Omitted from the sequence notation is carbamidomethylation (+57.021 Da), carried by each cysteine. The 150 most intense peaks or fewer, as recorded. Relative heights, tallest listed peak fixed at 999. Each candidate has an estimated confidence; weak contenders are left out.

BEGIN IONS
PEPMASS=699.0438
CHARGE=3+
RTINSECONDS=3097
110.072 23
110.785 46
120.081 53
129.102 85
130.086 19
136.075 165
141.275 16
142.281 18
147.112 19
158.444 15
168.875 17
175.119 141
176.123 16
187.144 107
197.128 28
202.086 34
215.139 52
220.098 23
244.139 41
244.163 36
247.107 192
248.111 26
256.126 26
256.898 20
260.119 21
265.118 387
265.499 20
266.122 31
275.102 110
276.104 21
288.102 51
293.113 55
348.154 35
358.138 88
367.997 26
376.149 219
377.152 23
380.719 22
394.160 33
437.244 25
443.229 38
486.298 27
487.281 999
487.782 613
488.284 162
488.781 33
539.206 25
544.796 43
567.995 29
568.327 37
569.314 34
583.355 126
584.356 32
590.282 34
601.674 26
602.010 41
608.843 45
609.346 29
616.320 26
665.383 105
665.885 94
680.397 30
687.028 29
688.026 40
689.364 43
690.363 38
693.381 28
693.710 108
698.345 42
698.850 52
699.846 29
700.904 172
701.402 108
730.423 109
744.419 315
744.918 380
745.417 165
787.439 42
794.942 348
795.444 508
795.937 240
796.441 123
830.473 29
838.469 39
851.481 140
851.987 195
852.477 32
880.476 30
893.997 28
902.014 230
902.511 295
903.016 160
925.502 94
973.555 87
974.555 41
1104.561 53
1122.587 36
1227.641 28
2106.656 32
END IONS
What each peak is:
  120.081 imm. F
  136.075 imm. Y
  175.119 y1
  176.123 y1 M+1
  187.144 int TL-CO
  197.128 int TL-H2O
  215.139 int TL
  244.139 int SR
  265.118 a2
  266.122 a2 M+1
  275.102 b2-H2O
  276.104 b2-H2O M+1
  293.113 b2
  376.149 b3-H2O
  377.152 b3-H2O M+1
  394.160 b3
  486.298 y4
  487.281 y8^2
  487.782 y8^2 M+1
  488.284 y8^2 M+2
  544.796 y9^2
  567.995 y15^3
  568.327 y15^3 M+1
  583.355 y5
  584.356 y5 M+1
  590.282 b5-H2O
  601.674 y16^3
  602.010 y16^3 M+1
  608.843 y10^2
  609.346 y10^2 M+1
  665.383 y11^2
  665.885 y11^2 M+1
  700.904 y12^2
  701.402 y12^2 M+1
  730.423 y6
  744.419 y13^2
  744.918 y13^2 M+1
  745.417 y13^2 M+2
  794.942 y14^2
  795.444 y14^2 M+1
  851.481 y15^2
  851.987 y15^2 M+1
  902.014 y16^2
  902.511 y16^2 M+1
  903.016 y16^2 M+2
  973.555 y8
  974.555 y8 M+1
  1104.561 b10-H2O
Best match: EYTLTSALKDSRFPPLTR (confidence 99%)
Modifications: none; Precursor mass error: -0.7 ppm; Explained intensity: 76%; Backbone bonds with an ion: 13 of 17

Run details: Taxon: Homo sapiens. Peptides were generated by digestion with trypsin. MS2 fragmentation method: HCD.